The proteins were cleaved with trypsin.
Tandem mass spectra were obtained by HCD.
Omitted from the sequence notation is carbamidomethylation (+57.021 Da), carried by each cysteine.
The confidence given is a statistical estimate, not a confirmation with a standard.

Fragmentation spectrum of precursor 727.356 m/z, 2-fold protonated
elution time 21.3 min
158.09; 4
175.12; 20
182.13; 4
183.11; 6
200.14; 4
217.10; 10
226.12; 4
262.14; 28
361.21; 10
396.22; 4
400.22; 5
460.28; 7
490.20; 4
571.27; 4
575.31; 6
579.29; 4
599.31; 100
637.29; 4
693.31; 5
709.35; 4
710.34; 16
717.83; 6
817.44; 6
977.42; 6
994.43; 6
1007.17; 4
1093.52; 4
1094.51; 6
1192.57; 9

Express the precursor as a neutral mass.
Neutral mass = 2 × (m/z − 1.00728) = 1452.697 Da.

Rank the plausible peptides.
1. FNNNFNKDVVDK	secure, 99%

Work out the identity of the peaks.
262.14	y2
361.21	y3
400.22	y7-H2O++
460.28	y4
490.20	b4
575.31	y5
817.44	y7
977.42	b8-NH3
994.43	b8
1093.52	b9
1192.57	b10

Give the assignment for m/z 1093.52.
Assignment for m/z 1093.52: b9, i.e. the first 9 residues (FNNNFNKDV), charge 1+.

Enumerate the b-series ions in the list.
b4, b8, b9 and b10.